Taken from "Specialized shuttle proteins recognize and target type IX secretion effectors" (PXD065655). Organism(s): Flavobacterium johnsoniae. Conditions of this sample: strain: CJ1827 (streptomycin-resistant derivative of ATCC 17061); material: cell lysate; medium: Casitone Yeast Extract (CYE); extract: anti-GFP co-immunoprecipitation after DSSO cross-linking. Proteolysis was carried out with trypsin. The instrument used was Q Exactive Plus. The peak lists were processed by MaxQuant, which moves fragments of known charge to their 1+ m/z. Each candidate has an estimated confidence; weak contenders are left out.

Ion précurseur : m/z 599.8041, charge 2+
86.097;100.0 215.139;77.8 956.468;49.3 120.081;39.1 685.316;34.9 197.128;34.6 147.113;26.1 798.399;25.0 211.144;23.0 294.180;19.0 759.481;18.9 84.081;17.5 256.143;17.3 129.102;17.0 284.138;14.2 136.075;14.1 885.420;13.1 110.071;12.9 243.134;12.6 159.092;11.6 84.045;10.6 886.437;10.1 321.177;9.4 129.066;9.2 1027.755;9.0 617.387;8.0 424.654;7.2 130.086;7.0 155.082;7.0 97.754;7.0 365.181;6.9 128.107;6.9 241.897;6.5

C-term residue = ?
Lysine (K)

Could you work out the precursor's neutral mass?
1197.594 Da, obtained as 2 × (m/z − 1.00728).

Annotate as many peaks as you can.
- y1, 147.11
- y2, 294.18
- y5, 685.32
- y6, 798.40
- y8, 956.47
- b2, 243.13
- y1-H2O, 129.10
- y1-NH3, 130.09
- a2, 215.14
- imm. E-H2O, 84.05
- imm. K-NH3, 84.08
- imm. L/I, 86.10
- imm. F, 120.08

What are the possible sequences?
EIASLDEFFK
Reliability: 0.99

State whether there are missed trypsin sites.
No.

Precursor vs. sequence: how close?
The m/z calculates to 599.8032, so the error is +1.6 ppm.

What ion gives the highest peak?
m/z 86.097 is assigned as imm. L/I, that is, the immonium ion of leucine or isoleucine.

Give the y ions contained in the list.
y1, y2, y5, y6 and y8.